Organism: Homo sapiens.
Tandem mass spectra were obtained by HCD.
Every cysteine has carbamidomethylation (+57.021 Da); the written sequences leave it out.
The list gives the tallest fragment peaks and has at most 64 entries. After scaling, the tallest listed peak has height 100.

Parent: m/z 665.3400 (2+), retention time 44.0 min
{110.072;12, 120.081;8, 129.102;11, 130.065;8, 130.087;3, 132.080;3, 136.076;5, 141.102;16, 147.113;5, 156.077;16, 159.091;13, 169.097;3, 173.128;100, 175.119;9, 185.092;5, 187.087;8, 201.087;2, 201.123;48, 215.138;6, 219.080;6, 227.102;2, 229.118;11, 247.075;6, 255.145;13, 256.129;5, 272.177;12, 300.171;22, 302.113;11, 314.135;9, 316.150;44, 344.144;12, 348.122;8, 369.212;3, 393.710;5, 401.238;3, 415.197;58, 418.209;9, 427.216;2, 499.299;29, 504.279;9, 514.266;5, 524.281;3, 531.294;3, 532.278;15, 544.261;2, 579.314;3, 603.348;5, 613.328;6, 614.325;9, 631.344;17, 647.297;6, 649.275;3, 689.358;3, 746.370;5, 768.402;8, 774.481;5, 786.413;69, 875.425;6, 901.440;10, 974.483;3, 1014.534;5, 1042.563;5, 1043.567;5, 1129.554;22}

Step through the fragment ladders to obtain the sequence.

Precursor at m/z 665.3400 and 2+, hence neutral mass 1328.665 Da.

Stepping through the y ions from the C-terminus, beginning from water plus a proton (19.018):
y1 156.077: +137.059 = H
y2 255.145: +99.068 = V
y3 418.209: +163.064 = Y
y4 531.294: +113.085 = L/I
y6 689.358: +158.064 = tentatively A + S, or G + T, order unknown
y7 786.413: +97.055 = P
y8 901.440: +115.027 = D
y9 1014.534: +113.094 = L/I
y10 1129.554: +115.020 = D
Last y -> MH+ (whole peptide): 200.12 = tentatively L/I + S, or T + V, order unknown

b series from the N-terminal end, starting value H+ (1.007):
b2 201.123: +200.116 = tentatively L/I + S, or T + V, order unknown
b3 316.150: +115.027 = D
b5 544.261: +228.111 = tentatively D + L/I, or E + V, or M + P, order unknown

Sequence with mass gaps: [gap 200.116]DLDP[gap 158.064]LYVH. Mass does not tell L from I, so L stands for either.

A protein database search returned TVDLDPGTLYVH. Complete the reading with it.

- TV: calculated 200.116, observed 200.116
- GT: calculated 158.069, observed 158.064
The peptide's calculated mass is 1328.661 Da.

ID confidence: 0.99
Marked peaks:
110.07,imm(H)
136.08,imm(Y)
156.08,y1
173.13,a2
201.12,b2
215.14,internal TL
229.12,internal DL
255.15,y2
256.13,internal PGT
316.15,b3
344.14,internal DLD
369.21,internal PGTL
393.71,y7²⁺
418.21,y3
531.29,y4
532.28,internal PGTLY
544.26,b5
614.33,y5-H2O
631.34,internal PGTLYV
689.36,y6
768.40,y7-H2O
786.41,y7
901.44,y8
1014.53,y9
1129.55,y10